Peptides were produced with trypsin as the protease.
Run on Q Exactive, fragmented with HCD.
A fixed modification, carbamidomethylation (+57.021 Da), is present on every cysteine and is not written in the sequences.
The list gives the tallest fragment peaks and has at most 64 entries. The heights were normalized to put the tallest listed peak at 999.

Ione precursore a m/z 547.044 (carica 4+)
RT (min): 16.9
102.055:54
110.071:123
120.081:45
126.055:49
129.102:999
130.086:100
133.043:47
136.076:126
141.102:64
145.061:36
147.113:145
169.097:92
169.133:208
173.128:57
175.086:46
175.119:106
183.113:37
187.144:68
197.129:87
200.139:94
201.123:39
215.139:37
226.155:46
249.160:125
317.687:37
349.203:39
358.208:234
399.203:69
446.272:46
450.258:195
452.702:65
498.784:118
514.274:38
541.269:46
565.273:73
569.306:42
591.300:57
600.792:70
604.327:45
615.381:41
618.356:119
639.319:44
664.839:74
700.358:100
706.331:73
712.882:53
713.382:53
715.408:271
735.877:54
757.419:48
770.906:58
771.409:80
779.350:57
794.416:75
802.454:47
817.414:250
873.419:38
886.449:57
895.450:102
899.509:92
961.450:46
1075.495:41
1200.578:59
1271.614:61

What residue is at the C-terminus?
Lysine, i.e. K.

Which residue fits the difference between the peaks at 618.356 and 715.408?
The difference is 97.052, which corresponds to proline (P), residue mass 97.053.

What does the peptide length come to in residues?
The peptide is 21 residues long.

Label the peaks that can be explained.
y1 = 147.11; y4 = 446.27; y5^3 = 183.11; y6 = 618.36; y7 = 715.41; y7^2 = 358.21; y15^2 = 712.88; y16^2 = 794.42; y17^2 = 895.45; b2 = 200.14; b12^2 = 664.84; b13^2 = 700.36; b14^2 = 735.88; y1-H2O = 129.10; y1-NH3 = 130.09; y7-H2O^2 = 349.20; y17-H2O^2 = 886.45; b9-H2O^2 = 514.27; internal PVW[Oxidation] = 399.20; internal PATGNK = 569.31; imm. Y = 136.08; y15^2+i = 713.38

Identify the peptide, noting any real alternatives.
AKPVW[Oxidation]YAGRDPAAAPATGNKK - 0.85